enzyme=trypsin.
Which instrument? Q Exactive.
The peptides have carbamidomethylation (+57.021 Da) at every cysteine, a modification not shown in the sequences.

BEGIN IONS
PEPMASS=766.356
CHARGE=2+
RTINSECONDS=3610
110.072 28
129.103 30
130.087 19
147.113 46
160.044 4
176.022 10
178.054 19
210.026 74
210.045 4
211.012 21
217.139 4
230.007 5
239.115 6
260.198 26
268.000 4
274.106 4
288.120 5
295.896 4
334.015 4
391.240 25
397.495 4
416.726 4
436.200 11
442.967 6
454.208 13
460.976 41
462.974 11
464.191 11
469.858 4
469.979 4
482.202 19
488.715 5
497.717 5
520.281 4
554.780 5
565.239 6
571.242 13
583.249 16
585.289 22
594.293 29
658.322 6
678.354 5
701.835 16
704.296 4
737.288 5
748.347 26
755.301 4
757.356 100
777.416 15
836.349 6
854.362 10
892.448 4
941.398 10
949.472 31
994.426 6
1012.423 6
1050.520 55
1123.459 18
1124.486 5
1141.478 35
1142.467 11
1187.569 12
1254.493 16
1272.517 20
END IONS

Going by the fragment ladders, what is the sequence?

The precursor m/z of 766.356 at charge 2+ translates to a neutral mass of 1530.697 Da.

The y ions, taken from the C-terminus, build up from water plus a proton (19.018):
y1 147.113: +128.095 = K
y2 260.198: +113.085 = L/I
y3 391.240: +131.042 = M
y4 520.281: +129.041 = E
y6 678.354: +158.073 = a gap that could be A + S, or G + T
y7 777.416: +99.062 = V
y8 892.448: +115.032 = D
y9 949.472: +57.024 = G
y10 1050.520: +101.048 = T
y11 1187.569: +137.049 = H
Between the last y ion and the whole peptide (MH+): 344.14 = an unread stretch

In the b series, reading runs from the N-terminus and begins at a proton (1.007):
b(n) 274.106: +273.099 = a gap that could be C(+57.02) + L/I, or S + W
b(n) 482.202: +208.096 = a gap that could be A + H
b(n) 583.249: +101.047 = T
b(n) 755.301: +172.052 = a gap that could be D + G
b(n) 854.362: +99.061 = V
b(n) 941.398: +87.036 = S
b(n) 1012.423: +71.025 = A
b(n) 1141.478: +129.055 = E
b(n) 1272.517: +131.039 = M
Interval from the last b ion to the full peptide (MH+ less H2O): 241.18 = a gap that could be K + L/I

b 274.106 plus y 1187.569 differs from the neutral mass plus two protons by 71.04 = A

Together the steps give {273.099}AHTGDVSAEMLK, with each open stretch written as its mass. Mass does not tell L from I, so L stands for either.

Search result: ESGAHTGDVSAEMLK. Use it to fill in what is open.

273.099 = ESG (calculated 273.096)
Total: 1530.698 Da calculated, 1530.697 Da from the precursor.

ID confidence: 99%
Interpreted peaks:
imm H: 110.07
y1-H2O: 129.10
y1-NH3: 130.09
y1: 147.11
internal HT: 239.12
y2: 260.20
b3: 274.11
internal SAE: 288.12
y3: 391.24
a5: 454.21
b5-H2O: 464.19
b5: 482.20
b11-H2O 2+: 497.72
y4: 520.28
b6-H2O: 565.24
b12 2+: 571.24
b6: 583.25
y11-H2O 2+: 585.29
y11 2+: 594.29
y13 2+: 658.32
y6: 678.35
y14 2+: 701.84
b8-H2O: 737.29
b8: 755.30
precursor-H2O 2+: 757.36
y7: 777.42
b9-H2O: 836.35
b9: 854.36
y8: 892.45
b10: 941.40
y9: 949.47
b11-H2O: 994.43
b11: 1012.42
y10: 1050.52
b12-H2O: 1123.46
b12: 1141.48
y11: 1187.57
b13-H2O: 1254.49
b13: 1272.52